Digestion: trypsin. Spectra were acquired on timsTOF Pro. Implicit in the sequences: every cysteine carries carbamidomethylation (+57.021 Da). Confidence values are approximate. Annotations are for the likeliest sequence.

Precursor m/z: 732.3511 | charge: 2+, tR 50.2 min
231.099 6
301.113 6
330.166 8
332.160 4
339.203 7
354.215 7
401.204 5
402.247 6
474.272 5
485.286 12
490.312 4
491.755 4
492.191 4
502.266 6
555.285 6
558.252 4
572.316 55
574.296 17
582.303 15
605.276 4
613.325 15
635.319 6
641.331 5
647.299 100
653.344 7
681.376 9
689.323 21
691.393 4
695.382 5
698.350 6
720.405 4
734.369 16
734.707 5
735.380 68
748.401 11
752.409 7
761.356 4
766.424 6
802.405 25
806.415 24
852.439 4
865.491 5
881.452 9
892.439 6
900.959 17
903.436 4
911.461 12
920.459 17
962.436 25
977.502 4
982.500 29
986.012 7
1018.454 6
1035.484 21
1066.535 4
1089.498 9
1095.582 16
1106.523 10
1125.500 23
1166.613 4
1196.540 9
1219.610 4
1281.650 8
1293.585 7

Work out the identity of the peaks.
332.160,internal-PAY
339.203,b4
402.247,y3
474.272,a5
492.191,internal-PAYC
502.266,b5
574.296,y5
605.276,internal-PAYCL
647.299,y11^2
689.323,y6
802.405,y7
962.436,y8
1125.500,y9
1196.540,y10
1293.585,y11

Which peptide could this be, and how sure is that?
GLPAYCLDGDNIR, 0.99